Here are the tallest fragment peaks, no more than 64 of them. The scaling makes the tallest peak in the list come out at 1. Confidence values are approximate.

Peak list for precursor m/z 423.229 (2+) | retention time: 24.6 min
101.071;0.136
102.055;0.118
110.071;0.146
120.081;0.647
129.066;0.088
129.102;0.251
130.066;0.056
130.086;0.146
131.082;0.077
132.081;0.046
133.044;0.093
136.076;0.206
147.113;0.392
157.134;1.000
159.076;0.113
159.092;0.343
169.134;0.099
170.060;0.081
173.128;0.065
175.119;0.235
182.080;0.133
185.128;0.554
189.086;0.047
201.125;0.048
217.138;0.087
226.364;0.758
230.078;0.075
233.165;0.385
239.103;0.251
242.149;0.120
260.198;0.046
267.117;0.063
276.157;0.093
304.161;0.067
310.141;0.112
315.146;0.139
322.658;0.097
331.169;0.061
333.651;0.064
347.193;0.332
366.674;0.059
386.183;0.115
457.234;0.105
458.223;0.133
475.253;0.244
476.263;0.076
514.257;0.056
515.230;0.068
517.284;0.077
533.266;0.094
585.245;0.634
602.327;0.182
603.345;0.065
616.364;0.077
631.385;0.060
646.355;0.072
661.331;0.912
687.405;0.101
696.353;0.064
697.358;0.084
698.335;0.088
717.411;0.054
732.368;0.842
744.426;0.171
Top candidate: LAWQAEK (prob. 99%)
Molecular formula: C39H60N10O11
Cleavages seen: 6 of 6
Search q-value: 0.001
Taxon: Homo sapiens
Residues the ladder does not order: none
Assignments:
101.071;0.136 <imm Q>
102.055;0.118 <imm E>
110.071;0.146 <none>
120.081;0.647 <none>
129.066;0.088 <none>
129.102;0.251 <y1-H2O>
130.066;0.056 <none>
130.086;0.146 <y1-NH3>
131.082;0.077 <none>
132.081;0.046 <none>
133.044;0.093 <none>
136.076;0.206 <none>
147.113;0.392 <y1>
157.134;1.000 <a2>
159.076;0.113 <none>
159.092;0.343 <imm W>
169.134;0.099 <none>
170.060;0.081 <none>
173.128;0.065 <none>
175.119;0.235 <none>
182.080;0.133 <none>
185.128;0.554 <b2>
189.086;0.047 <none>
201.125;0.048 <none>
217.138;0.087 <none>
226.364;0.758 <none>
230.078;0.075 <none>
233.165;0.385 <none>
239.103;0.251 <none>
242.149;0.120 <none>
260.198;0.046 <none>
267.117;0.063 <none>
276.157;0.093 <y2>
304.161;0.067 <none>
310.141;0.112 <none>
315.146;0.139 <internal-WQ>
322.658;0.097 <y5-NH3²⁺>
331.169;0.061 <y5²⁺>
333.651;0.064 <none>
347.193;0.332 <y3>
366.674;0.059 <none>
386.183;0.115 <internal-AWQ>
457.234;0.105 <none>
458.223;0.133 <y4-NH3>
475.253;0.244 <y4>
476.263;0.076 <none>
514.257;0.056 <none>
515.230;0.068 <none>
517.284;0.077 <none>
533.266;0.094 <none>
585.245;0.634 <none>
602.327;0.182 <none>
603.345;0.065 <none>
616.364;0.077 <none>
631.385;0.060 <none>
646.355;0.072 <none>
661.331;0.912 <y5>
687.405;0.101 <none>
696.353;0.064 <none>
697.358;0.084 <none>
698.335;0.088 <none>
717.411;0.054 <none>
732.368;0.842 <y6>
744.426;0.171 <none>

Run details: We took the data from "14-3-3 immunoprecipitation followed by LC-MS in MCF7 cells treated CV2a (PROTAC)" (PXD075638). The sample was prepared from Homo sapiens. Pan-14-3-3 antibody immunoprecipitation from 1 mg lysate on protein A/G magnetic beads, on-bead trypsin digestion, C18 desalting; nanoLC C18 50 cm, 68 min gradient, Orbitrap Exploris 480, DDA HCD positive mode. Experimental condition: strain: MCF7; material: cells; extract: pan-14-3-3 immunoprecipitation. Proteins were subjected to digestion with trypsin. The peptide ions were fragmented by HCD; the mass spectrometer was Orbitrap Exploris 480.